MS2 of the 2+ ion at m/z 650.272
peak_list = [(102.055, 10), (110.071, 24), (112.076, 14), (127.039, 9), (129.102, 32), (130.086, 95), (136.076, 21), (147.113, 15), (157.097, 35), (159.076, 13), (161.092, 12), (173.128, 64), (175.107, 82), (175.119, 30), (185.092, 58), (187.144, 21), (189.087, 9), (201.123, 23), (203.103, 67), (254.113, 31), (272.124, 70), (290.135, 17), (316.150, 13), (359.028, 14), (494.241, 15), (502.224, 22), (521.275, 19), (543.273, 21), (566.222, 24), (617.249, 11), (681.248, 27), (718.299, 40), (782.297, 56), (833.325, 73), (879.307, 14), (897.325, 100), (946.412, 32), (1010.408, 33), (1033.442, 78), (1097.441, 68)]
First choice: TTSLDTDEM[+15.9949]DR
Assignment confidence: 99%
Modifications: oxidation on M9
Chemical formula: C49H82N14O25S
Explained intensity: 73%
Taxon: Drosophila melanogaster
Residues whose order the peaks leave open: E8-M9
Assignments: 102.055 -> Imm-E | 161.092 -> internal TS-CO | 173.128 -> internal SL-CO | 175.107 -> a2 | 175.119 -> y1 | 185.092 -> b2-H2O | 189.087 -> internal TS | 201.123 -> internal SL | 203.103 -> b2 | 272.124 -> b3-H2O | 290.135 -> b3 | 316.150 -> internal SLD | 502.224 -> y4-CH4SO | 566.222 -> y4 | 617.249 -> y5-CH4SO | 681.248 -> y5 | 718.299 -> y6-CH4SO | 782.297 -> y6 | 833.325 -> y7-CH4SO | 879.307 -> y7-H2O | 897.325 -> y7 | 946.412 -> y8-CH4SO | 1010.408 -> b9 | 1033.442 -> y9-CH4SO | 1097.441 -> y9

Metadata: The sample is from Drosophila melanogaster. Protein digestion was performed with trypsin. The fragmentation method was HCD, and the measurements were made on Q Exactive.